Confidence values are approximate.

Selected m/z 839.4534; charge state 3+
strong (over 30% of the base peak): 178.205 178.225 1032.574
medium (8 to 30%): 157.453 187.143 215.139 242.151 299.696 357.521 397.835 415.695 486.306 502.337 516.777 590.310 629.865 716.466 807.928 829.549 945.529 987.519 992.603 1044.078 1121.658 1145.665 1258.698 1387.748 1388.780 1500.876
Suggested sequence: ITSELSEANALELLSK[GG]LNDTIK
Certainty: strong, 90%
PTMs: a diglycine remnant of ubiquitin on K16 | Theoretical neutral mass: 2515.3381 Da | Matched intensity: 29% | Bonds covered: 7 of 21 | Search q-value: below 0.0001 | Observed mass: 2515.338 Da | Order not fixed by the main ion series: I1-T2, S3-A10, L11-E12, K16-L17, N18-K22
Fragment assignments: 590.310 y5, 945.529 y7 +K[GG]L, 1032.574 y8 +S, 1145.665 y9 +L, 629.865 y10++ +L, 1500.876 y12 +LE, 215.139 b2 +IT, 187.143 a2

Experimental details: The origin of the sample is Homo sapiens. Conditions of this sample: strain: HEK293T; material: cells; genotype: mysterin RING finger mutant (H4014N) overexpression; extract: K-ε-GG ubiquitin remnant peptide enrichment. enzyme=trypsin. Spectra were acquired by HCD fragmentation; the instrument was Orbitrap Fusion Lumos.